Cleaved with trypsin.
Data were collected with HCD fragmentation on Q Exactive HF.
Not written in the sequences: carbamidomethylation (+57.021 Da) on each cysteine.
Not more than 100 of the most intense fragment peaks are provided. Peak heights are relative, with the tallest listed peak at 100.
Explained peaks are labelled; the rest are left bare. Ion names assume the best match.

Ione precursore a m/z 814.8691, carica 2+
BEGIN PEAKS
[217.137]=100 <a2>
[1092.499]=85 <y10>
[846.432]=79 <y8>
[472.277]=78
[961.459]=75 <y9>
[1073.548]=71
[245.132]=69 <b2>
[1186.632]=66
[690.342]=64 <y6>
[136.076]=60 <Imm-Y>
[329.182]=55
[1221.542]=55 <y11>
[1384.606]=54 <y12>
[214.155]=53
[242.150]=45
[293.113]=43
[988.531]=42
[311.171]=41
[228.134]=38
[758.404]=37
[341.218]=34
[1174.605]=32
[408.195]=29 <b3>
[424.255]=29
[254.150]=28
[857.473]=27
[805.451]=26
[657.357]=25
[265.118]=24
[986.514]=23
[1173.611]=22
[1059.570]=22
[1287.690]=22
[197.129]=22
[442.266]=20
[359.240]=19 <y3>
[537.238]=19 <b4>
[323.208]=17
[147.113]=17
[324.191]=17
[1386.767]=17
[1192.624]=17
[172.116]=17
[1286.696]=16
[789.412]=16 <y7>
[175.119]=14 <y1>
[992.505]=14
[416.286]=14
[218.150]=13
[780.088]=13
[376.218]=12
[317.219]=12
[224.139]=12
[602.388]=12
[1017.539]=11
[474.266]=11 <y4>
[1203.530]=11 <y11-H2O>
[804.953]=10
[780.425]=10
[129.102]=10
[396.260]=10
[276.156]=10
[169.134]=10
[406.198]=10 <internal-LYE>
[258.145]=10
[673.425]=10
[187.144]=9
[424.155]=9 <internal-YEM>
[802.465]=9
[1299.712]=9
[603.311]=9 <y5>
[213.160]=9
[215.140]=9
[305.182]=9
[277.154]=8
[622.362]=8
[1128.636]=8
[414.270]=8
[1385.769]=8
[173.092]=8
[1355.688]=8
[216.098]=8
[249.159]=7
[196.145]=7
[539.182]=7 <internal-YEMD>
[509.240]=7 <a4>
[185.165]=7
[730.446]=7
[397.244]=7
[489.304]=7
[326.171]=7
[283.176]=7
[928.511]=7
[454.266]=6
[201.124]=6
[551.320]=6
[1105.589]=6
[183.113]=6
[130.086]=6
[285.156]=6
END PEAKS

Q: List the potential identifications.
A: MLYEMDGVSEDLAR
Match confidence: almost certain, 99%
Apparently also in the isolation window: QIVLNAGEEASVVVAK/2 at m/z 813.96, with y1 147.113, y2 218.150, b2 242.150, y3 317.219, b3 341.218, y4 416.286, y6 602.388, y7 673.425, y8 802.465, y10 988.531, y11 1059.570, y12 1173.611, y13 1286.696, y14 1385.769